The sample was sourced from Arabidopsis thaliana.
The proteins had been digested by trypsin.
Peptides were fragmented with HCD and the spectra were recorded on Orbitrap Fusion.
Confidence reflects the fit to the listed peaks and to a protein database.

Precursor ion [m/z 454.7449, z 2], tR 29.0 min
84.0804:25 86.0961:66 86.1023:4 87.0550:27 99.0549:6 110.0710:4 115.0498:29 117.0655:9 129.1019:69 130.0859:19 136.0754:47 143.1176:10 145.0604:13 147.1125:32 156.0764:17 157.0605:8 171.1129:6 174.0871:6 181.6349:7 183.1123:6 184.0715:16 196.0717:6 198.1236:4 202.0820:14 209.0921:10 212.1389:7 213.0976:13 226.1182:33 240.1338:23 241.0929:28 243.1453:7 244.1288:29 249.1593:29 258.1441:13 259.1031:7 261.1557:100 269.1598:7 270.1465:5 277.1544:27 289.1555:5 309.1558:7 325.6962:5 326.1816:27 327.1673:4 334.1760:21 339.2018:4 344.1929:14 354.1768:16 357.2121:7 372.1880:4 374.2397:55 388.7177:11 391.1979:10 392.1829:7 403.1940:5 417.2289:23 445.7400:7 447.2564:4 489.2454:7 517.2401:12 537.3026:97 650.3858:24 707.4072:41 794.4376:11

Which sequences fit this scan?
GGSGLYLNK
Reliability: 0.99

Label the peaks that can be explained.
y1: 147.1125
y2: 261.1557
y3: 374.2397
y4: 537.3026
y5: 650.3858
y5²⁺: 325.6962
y6: 707.4072
y7: 794.4376
b2: 115.0498
b3: 202.0820
b4: 259.1031
b5: 372.1880
y1-H2O: 129.1019
y1-NH3: 130.0859
y2-H2O: 243.1453
y2-NH3: 244.1288
y3-NH3: 357.2121
y7-H2O²⁺: 388.7177
y8-H2O²⁺: 417.2289
b3-H2O: 184.0715
b4-H2O: 241.0929
b5-H2O: 354.1768
b6-H2O: 517.2401
a2: 87.0550
a3: 174.0871
a5: 344.1929
precursor-H2O²⁺: 445.7400
internal GS-CO: 117.0655
internal GL-CO: 143.1176
internal GS: 145.0604
internal GL: 171.1129
internal SGL-H2O: 240.1338
internal LY-CO: 249.1593
internal SGL: 258.1441
internal LY: 277.1544
internal GLY: 334.1760
internal YLN: 391.1979
internal GLYL: 447.2564
immonium K-NH3: 84.0804
immonium L/I: 86.0961
immonium Y: 136.0754

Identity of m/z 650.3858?
Ion: y5. m/z: 650.3858. Corresponds to the last 5 residues (LYLNK), charge 1+.